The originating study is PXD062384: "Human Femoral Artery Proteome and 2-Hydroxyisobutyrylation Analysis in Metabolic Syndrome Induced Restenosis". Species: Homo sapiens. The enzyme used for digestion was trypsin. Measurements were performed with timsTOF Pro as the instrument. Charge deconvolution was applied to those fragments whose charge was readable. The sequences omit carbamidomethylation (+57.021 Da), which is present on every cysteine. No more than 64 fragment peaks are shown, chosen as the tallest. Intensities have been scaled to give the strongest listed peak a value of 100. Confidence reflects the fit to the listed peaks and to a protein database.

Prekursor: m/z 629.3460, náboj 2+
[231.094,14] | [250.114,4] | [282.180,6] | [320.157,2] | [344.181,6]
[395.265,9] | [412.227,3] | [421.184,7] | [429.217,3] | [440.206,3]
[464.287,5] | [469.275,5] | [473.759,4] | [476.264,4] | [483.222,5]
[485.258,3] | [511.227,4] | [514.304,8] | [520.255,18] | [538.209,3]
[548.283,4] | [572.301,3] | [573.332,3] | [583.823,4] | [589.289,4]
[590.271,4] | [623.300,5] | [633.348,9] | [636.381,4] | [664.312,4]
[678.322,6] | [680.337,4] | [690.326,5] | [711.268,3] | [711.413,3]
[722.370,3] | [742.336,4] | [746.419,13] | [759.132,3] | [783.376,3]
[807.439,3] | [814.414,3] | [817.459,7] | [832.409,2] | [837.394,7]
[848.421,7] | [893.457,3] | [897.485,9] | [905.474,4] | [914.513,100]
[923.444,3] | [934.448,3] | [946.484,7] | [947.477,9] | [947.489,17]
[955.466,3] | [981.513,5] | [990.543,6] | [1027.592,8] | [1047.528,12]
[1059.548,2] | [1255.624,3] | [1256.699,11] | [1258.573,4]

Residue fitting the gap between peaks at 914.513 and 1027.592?
The residue matching the gap of 113.079 is leucine or isoleucine (L/I), residue mass 113.084.

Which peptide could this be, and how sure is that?
TEIPALLVNCK
Estimated confidence: very strong

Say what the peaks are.
* 421.18 = y3
* 520.26 = y4
* 633.35 = y5
* 746.42 = y6
* 817.46 = y7
* 914.51 = y8
* 1027.59 = y9
* 514.30 = y9^2
* 231.09 = b2
* 344.18 = b3
* 897.49 = y8-NH3
* 282.18 = int IPA
* 395.27 = int IPAL

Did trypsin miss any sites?
Zero.

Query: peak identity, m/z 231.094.
It is b2 at m/z 231.094: the first 2 residues (TE), charge 1+.

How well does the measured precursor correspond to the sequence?
The theoretical value, m/z 629.3472, yields a relative error of -1.9 ppm.

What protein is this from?
Nuclear receptor-interacting protein 2 (NRIP2, Q9BQI9), residues 155 to 165.